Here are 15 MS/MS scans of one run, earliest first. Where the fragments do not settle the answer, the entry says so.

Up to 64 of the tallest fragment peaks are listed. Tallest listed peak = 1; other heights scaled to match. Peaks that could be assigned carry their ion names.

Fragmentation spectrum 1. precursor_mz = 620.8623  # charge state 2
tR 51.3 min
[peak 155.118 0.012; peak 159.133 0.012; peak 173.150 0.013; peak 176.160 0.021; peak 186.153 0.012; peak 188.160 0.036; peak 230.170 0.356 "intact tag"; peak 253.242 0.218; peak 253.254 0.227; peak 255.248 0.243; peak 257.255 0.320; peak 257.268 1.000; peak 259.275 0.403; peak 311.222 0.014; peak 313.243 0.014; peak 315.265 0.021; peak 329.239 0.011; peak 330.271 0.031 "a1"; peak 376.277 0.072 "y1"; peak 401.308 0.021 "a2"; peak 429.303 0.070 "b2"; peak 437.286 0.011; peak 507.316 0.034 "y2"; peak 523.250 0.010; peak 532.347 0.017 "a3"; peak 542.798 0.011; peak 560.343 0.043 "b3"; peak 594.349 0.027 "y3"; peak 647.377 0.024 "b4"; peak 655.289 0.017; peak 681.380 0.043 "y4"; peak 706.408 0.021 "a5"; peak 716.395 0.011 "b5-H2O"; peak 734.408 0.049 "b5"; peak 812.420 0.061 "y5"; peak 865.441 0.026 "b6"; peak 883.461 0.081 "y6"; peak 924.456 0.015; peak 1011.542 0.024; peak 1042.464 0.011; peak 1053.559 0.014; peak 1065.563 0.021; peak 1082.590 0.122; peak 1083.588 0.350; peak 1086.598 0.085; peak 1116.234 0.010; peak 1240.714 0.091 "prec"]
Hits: {"[+229.1629]-KAMSSMK[+229.1629]": 0.45, "K[+229.1629]AMSSMK[+229.1629]": 0.45}
The fragments leave the site open.

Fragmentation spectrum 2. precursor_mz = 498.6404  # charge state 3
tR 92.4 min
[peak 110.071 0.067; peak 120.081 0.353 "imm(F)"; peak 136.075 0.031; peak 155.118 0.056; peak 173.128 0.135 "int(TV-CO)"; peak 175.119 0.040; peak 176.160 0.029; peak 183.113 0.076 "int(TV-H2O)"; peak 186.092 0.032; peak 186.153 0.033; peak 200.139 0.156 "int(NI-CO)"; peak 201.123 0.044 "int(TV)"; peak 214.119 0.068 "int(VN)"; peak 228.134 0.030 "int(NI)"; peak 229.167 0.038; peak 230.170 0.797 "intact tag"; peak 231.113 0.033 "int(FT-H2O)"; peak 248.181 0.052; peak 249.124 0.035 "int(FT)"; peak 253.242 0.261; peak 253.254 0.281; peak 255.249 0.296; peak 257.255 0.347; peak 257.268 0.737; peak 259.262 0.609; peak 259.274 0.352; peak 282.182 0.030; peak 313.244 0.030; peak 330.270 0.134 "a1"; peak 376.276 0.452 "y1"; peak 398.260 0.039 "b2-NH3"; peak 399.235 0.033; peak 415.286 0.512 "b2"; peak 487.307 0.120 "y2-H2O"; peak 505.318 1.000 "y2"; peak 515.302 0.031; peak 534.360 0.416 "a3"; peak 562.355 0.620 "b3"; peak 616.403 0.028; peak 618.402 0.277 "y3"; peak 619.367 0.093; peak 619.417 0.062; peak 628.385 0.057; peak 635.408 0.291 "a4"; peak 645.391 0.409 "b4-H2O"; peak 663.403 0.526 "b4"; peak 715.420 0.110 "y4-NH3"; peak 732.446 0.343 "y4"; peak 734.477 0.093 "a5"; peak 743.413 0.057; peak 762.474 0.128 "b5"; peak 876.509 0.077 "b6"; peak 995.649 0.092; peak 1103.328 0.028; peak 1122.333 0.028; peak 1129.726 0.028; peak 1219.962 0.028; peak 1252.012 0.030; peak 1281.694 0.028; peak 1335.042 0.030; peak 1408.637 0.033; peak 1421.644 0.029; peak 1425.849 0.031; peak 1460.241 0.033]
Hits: {"K[+229.1629]GFTVNIEK[+229.1629]": 0.95}

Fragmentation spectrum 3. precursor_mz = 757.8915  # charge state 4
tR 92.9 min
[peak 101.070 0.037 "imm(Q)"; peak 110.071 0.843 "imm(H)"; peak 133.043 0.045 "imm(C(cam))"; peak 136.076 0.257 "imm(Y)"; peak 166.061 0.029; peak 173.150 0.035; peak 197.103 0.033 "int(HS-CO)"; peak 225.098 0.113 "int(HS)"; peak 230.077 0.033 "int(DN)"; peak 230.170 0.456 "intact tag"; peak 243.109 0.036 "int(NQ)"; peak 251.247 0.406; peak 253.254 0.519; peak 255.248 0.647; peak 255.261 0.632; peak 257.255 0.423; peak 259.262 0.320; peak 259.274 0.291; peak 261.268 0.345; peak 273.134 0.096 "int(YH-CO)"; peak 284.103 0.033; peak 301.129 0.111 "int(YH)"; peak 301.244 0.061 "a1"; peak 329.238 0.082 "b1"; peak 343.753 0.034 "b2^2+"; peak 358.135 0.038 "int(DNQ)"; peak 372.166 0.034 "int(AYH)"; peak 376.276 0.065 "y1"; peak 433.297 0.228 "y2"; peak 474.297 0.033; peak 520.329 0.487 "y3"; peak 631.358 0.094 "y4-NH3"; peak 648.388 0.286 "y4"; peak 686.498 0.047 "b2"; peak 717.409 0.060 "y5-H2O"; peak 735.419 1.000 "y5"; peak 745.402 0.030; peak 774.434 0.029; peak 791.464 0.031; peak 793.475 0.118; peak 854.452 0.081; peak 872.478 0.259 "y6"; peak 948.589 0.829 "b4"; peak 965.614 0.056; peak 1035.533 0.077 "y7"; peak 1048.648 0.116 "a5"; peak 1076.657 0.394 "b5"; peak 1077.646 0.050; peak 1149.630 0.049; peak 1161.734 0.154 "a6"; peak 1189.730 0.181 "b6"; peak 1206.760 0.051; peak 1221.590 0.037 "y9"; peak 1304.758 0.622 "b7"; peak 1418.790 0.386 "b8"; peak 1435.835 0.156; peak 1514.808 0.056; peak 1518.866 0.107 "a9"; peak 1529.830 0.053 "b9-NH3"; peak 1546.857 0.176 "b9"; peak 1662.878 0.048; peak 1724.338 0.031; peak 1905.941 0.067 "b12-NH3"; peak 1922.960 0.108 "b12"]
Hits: {"[+229.1629]-VK[+229.1629]FDQIDNQC[+57.0215]TN[+0.9840]AYHSQSGK[+229.1629]": 0.90}

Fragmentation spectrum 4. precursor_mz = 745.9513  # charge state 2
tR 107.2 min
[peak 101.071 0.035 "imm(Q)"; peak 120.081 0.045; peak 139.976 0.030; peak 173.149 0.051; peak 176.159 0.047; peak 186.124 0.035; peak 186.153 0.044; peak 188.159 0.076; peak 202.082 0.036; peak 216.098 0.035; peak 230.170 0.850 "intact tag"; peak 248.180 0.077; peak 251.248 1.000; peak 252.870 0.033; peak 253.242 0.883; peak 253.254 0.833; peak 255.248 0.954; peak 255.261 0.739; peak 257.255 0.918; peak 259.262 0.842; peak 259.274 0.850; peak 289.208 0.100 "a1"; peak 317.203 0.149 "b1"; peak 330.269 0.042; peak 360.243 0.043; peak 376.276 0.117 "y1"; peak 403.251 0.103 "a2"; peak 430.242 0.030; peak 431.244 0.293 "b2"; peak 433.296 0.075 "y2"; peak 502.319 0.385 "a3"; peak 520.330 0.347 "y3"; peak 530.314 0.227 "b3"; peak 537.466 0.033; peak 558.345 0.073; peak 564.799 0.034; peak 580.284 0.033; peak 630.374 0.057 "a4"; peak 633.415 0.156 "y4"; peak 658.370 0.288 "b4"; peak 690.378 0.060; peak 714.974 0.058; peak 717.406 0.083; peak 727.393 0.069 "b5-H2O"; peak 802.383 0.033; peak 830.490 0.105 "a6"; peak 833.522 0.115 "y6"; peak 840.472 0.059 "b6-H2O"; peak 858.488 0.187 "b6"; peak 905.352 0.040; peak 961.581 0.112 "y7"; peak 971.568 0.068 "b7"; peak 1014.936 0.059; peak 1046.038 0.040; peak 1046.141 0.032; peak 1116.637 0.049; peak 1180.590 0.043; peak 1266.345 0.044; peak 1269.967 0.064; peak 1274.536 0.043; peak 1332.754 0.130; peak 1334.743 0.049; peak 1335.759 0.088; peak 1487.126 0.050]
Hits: {"[+229.1629]-SNVQSLISGK[+229.1629]": 0.99}

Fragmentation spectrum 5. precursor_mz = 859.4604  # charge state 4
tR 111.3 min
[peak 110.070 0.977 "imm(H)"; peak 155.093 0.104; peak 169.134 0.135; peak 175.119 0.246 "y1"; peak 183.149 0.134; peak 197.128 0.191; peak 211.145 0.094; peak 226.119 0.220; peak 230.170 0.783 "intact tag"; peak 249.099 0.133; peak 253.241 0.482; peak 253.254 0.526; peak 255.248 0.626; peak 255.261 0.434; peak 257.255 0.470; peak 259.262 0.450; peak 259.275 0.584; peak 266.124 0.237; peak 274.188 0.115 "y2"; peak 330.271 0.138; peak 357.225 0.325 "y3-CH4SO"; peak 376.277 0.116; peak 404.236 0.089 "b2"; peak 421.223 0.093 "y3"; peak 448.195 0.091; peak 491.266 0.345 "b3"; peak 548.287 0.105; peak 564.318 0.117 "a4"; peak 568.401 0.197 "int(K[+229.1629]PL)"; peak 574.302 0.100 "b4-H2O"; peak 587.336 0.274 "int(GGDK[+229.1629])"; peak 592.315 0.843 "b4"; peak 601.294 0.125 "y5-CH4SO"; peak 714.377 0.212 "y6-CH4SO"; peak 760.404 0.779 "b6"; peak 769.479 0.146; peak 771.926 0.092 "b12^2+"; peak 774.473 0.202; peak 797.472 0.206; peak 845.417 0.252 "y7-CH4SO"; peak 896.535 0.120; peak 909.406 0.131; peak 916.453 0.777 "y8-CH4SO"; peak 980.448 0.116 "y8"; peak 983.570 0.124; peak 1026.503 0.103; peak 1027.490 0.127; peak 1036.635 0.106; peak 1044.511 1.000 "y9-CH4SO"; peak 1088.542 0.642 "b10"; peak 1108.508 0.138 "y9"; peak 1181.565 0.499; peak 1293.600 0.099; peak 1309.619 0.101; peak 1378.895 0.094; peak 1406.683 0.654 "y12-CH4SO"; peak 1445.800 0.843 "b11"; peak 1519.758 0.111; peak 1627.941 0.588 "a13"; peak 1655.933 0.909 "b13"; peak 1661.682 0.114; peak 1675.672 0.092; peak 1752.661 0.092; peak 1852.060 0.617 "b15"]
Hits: {"[+229.1629]-SSSTPAVGGDK[+229.1629]PLPVLPQHQAMIEDM[+15.9949]VR": 0.90, "[+229.1629]-SSSTPAVGGDK[+229.1629]PLPVLPQHQAM[+15.9949]IEDMVR": 0.05}
The fragments leave the site open.

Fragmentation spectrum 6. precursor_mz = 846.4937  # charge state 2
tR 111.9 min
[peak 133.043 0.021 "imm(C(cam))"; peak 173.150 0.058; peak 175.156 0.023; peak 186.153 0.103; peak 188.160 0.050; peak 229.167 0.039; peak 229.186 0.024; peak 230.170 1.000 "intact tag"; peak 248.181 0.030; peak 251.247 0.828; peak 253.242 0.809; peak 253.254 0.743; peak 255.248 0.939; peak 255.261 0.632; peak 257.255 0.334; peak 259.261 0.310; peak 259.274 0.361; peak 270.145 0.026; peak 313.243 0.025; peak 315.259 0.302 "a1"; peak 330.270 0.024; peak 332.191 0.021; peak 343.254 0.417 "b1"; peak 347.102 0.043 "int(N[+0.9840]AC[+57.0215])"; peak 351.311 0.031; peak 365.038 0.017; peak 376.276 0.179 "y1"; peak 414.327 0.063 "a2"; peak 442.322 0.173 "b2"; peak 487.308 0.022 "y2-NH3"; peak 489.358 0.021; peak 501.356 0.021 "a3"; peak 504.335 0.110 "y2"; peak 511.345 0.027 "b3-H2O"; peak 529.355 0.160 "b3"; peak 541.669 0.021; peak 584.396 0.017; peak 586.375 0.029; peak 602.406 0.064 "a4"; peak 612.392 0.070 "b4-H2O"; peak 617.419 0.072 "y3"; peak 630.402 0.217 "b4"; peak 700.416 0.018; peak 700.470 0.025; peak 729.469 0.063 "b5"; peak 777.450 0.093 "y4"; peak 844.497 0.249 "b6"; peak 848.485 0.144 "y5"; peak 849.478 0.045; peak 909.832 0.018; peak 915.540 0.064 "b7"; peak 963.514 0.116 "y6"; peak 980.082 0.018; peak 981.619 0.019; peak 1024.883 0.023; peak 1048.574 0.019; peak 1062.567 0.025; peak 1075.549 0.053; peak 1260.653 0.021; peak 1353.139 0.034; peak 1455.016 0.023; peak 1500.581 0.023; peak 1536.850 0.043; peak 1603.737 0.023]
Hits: {"[+229.1629]-LVSTVN[+0.9840]AC[+57.0215]IQK[+229.1629]": 0.99}

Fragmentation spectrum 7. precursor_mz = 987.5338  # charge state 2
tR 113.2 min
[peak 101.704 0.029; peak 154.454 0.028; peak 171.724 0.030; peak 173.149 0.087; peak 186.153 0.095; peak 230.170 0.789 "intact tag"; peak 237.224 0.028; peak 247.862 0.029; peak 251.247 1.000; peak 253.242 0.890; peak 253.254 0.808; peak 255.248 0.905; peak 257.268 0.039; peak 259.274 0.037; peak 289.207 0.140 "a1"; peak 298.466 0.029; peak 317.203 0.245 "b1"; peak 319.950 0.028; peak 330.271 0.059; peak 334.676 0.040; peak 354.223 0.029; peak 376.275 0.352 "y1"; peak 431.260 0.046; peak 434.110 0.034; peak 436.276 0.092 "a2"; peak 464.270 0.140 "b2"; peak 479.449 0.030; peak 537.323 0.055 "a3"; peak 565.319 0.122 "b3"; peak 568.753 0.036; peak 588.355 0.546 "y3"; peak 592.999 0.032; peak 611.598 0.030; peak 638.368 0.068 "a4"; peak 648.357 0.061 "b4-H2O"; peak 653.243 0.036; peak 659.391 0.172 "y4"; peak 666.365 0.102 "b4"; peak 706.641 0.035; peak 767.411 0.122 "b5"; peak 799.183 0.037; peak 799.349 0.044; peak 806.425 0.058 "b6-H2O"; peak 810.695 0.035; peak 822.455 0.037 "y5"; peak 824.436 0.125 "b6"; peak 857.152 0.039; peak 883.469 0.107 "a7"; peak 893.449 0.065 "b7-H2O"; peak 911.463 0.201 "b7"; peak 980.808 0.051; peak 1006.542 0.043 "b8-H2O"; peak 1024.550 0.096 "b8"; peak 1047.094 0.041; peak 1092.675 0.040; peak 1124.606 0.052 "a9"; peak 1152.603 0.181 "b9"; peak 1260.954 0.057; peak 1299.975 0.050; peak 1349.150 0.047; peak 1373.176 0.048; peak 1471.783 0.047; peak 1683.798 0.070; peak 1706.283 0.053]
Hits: {"[+229.1629]-SFTTTGSLQYAPDK[+229.1629]": 0.75}

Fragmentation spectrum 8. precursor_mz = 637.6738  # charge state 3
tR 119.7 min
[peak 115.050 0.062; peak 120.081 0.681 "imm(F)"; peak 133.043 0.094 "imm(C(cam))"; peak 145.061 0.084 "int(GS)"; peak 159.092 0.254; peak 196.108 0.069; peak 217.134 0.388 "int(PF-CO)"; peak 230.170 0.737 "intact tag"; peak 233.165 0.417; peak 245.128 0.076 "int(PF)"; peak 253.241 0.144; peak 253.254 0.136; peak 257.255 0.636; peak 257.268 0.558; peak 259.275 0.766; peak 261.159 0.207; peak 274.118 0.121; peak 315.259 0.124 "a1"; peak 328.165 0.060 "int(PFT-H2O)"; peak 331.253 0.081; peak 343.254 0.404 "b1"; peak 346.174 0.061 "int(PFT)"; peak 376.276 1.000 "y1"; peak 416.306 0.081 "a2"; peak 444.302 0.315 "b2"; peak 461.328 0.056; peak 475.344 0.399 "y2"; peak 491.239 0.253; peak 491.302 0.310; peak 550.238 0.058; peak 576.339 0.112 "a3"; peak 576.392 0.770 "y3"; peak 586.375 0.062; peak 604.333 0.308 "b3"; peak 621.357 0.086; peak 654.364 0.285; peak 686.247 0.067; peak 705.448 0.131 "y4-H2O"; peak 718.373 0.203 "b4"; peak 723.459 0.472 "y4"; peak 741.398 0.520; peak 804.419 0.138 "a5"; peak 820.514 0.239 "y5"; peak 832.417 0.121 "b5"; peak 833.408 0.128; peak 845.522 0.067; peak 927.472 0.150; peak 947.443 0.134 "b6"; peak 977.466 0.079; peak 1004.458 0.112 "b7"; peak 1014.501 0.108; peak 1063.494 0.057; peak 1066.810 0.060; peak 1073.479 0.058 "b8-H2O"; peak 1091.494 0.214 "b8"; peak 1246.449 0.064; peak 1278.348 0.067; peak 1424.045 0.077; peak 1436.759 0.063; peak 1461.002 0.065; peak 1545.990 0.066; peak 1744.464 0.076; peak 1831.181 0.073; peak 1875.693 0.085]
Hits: {"[+229.1629]-LTC[+57.0215]NNN[+0.9840]GSPFTVK[+229.1629]": 0.90, "[+229.1629]-LTC[+57.0215]NN[+0.9840]NGSPFTVK[+229.1629]": 0.05}
The fragments leave the site open.

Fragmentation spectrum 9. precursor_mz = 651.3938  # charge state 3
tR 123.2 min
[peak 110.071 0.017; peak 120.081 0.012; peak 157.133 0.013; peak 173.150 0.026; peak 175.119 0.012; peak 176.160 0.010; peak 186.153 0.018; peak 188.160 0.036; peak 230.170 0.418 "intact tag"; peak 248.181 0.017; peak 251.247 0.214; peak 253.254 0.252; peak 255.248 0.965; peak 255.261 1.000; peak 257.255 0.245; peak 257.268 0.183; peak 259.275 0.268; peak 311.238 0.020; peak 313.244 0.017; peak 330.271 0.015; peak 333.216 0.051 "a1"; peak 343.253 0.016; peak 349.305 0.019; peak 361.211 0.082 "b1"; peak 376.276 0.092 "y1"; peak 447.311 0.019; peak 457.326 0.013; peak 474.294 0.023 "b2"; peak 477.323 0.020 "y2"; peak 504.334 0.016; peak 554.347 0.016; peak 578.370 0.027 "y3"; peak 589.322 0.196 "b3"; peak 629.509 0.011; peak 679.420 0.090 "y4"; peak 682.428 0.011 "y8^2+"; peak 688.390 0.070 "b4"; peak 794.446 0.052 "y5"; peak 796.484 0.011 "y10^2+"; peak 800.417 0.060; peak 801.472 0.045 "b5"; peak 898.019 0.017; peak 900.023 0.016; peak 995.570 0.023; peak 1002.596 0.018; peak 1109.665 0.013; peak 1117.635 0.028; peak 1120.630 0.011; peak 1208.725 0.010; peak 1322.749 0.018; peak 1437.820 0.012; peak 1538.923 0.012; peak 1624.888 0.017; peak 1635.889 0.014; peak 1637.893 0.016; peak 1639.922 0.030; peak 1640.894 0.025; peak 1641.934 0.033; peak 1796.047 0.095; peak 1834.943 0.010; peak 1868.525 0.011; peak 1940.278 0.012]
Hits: {"[+229.1629]-MIDVLK[+229.1629]DTTTK[+229.1629]": 0.90}

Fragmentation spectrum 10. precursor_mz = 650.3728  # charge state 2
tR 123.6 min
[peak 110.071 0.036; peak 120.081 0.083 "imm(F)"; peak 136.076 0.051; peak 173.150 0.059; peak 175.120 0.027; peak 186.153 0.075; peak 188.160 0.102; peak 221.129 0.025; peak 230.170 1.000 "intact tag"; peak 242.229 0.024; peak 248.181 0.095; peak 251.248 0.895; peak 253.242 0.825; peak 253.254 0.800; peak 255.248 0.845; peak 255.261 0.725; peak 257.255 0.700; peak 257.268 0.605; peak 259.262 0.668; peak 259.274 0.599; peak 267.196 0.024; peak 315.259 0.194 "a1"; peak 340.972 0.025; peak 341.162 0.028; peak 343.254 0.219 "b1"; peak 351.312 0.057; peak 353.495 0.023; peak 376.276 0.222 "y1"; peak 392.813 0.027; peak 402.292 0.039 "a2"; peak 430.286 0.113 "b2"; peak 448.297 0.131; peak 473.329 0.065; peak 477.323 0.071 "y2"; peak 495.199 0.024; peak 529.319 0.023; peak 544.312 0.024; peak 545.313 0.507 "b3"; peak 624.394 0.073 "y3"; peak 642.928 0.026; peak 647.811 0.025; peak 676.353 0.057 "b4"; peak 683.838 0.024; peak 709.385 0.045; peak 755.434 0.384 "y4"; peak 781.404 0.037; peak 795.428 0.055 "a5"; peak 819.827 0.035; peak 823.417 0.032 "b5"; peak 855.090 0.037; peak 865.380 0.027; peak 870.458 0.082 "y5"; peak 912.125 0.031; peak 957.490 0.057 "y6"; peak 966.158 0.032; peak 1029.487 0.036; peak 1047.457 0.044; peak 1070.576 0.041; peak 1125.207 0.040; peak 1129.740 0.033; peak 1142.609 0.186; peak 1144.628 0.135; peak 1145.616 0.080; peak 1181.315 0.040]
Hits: {"[+229.1629]-LSN[+0.9840]MFTK[+229.1629]": 0.99}

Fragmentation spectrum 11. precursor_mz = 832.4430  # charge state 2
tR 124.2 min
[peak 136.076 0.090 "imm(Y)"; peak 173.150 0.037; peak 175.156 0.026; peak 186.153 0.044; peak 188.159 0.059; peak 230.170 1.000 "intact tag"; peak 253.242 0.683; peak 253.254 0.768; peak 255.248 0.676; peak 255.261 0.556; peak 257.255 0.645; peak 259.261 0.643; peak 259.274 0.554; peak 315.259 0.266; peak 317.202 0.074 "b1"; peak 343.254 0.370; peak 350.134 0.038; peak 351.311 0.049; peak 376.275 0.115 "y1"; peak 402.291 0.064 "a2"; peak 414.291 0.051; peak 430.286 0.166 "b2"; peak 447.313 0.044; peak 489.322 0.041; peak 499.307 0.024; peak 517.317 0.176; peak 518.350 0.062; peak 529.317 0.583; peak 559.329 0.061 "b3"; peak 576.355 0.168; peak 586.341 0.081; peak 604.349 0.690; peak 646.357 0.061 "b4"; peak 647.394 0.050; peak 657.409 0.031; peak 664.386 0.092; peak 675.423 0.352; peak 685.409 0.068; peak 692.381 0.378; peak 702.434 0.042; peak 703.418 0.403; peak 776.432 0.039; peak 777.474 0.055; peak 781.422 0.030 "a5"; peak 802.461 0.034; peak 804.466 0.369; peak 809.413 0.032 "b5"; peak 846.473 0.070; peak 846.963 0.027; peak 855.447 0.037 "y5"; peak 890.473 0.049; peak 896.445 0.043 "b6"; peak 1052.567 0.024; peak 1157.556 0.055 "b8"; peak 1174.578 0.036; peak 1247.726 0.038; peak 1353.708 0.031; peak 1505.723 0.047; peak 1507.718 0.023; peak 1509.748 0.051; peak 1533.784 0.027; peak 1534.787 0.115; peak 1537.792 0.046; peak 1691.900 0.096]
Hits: {"[+229.1629]-SLESYSFNMK[+229.1629]": 0.80}

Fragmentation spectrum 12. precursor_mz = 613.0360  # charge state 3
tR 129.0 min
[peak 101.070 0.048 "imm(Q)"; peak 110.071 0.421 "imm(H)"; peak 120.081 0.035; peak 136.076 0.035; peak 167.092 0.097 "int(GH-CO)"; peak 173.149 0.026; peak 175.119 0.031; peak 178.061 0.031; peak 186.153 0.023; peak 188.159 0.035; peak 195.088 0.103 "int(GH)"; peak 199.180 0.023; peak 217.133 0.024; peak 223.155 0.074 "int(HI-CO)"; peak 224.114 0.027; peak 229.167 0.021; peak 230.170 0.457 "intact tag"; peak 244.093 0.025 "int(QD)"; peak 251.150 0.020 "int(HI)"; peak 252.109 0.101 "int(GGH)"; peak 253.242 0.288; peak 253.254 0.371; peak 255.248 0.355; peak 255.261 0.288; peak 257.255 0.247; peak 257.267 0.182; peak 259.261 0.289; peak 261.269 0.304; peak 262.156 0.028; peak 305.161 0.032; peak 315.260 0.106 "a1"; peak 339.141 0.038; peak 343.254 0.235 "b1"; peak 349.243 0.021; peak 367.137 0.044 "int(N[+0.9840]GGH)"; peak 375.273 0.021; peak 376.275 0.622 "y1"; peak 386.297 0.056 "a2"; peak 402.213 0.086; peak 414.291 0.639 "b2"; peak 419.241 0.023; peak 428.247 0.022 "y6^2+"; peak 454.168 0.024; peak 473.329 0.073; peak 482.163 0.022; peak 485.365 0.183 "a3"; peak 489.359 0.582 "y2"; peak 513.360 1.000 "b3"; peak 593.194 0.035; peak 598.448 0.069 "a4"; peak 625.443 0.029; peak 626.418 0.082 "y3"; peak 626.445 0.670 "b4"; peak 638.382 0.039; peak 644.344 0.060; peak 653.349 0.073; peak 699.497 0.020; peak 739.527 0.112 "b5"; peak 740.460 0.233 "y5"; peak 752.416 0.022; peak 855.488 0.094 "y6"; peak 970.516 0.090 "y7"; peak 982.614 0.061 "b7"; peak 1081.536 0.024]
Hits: {"[+229.1629]-LAVLLQDN[+0.9840]GGHIK[+229.1629]": 0.99}

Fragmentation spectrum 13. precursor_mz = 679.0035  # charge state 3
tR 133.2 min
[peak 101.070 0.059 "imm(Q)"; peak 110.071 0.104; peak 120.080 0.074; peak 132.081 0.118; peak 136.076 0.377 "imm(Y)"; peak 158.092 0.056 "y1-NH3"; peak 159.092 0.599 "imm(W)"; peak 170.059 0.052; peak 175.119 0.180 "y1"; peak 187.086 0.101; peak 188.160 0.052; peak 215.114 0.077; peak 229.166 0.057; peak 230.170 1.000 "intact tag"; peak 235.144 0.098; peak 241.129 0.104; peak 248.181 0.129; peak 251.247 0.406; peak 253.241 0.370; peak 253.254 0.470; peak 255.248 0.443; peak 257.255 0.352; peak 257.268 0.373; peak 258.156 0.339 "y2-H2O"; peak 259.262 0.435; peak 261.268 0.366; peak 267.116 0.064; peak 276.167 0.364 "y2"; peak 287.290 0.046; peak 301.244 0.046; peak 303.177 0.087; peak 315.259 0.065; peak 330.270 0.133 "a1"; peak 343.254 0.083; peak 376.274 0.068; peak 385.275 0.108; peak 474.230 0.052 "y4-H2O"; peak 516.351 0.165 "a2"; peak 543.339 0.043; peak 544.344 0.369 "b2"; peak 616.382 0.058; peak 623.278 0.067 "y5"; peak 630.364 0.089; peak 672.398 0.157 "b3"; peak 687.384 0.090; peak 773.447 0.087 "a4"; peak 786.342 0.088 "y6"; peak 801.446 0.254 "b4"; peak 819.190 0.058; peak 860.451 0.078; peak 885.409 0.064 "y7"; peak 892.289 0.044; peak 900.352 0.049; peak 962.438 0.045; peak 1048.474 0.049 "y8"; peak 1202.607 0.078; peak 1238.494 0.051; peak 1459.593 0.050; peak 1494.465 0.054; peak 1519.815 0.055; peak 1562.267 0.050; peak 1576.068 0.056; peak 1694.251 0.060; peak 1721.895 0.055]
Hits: {"K[+229.1629]WQEWYVYMTDTR": 0.98}

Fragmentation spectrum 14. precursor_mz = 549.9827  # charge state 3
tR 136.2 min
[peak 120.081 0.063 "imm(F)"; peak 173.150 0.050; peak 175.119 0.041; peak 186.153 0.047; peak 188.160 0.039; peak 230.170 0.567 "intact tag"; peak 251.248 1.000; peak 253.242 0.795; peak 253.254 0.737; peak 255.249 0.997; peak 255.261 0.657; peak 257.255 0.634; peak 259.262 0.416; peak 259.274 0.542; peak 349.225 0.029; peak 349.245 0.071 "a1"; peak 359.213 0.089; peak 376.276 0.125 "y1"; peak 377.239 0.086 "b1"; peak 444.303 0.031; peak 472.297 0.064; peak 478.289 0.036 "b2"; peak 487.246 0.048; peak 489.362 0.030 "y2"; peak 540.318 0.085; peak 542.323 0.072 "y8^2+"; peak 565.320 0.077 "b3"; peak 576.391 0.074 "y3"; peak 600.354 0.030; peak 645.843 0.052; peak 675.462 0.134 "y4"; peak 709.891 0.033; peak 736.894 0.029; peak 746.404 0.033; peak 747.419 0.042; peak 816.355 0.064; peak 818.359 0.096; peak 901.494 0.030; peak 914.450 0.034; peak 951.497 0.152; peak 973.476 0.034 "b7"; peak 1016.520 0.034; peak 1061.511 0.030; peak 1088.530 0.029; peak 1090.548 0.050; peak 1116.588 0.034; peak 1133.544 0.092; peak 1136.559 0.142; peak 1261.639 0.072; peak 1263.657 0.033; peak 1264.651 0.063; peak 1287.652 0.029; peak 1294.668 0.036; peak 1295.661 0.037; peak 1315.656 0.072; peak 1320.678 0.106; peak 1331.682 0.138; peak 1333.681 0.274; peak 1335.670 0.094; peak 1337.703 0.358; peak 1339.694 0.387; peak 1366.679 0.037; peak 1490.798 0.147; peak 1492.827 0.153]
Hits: {"[+229.1629]-FTSLTGDVSLK[+229.1629] and a sodium ion in place of a proton (+21.982 Da), position not fixed by the fragments": 0.40}

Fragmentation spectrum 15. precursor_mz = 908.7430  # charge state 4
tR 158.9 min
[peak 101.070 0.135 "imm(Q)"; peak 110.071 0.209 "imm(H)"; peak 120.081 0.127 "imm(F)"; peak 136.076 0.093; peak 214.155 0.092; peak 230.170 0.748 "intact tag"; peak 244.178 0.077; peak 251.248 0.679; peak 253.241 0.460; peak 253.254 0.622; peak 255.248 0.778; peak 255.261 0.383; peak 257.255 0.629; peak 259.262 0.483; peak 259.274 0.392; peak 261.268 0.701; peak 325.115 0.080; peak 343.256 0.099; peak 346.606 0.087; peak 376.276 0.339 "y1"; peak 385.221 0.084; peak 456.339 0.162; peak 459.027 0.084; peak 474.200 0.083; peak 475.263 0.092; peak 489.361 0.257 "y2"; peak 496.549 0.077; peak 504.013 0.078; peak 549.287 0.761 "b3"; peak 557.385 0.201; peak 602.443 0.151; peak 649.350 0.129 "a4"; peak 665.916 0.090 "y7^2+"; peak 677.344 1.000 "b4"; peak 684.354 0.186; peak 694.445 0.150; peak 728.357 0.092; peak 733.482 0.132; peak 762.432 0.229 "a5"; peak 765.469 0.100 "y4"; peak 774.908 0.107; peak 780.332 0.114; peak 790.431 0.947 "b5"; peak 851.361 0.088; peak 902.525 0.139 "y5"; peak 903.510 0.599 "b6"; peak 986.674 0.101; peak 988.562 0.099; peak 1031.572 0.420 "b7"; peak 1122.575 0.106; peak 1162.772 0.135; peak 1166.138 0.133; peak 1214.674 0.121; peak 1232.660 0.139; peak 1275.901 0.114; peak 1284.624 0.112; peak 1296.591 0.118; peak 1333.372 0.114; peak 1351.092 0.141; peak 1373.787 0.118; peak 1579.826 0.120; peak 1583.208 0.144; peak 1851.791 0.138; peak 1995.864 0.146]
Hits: {"[+229.1629]-FGDQILQIN[+0.9840]GQNVAGWNTDK[+229.1629]AHEFLK[+229.1629]": 0.65, "[+229.1629]-FGDQILQINGQN[+0.9840]VAGWNTDK[+229.1629]AHEFLK[+229.1629]": 0.15, "[+229.1629]-FGDQILQINGQNVAGWN[+0.9840]TDK[+229.1629]AHEFLK[+229.1629]": 0.05}

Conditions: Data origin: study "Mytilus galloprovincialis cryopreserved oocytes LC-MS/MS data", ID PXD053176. The specimen is from Mytilus galloprovincialis. Sample details: material: oocytes; multiplexed conditions: seawater control, DMSO 1.5 M, ethylene glycol 1.5 M, each cryoprotectant with flash freezing or monitored slow freezing; fraction: 6. The peptides come from proteins digested with trypsin. The spectra were recorded on LTQ Orbitrap Elite.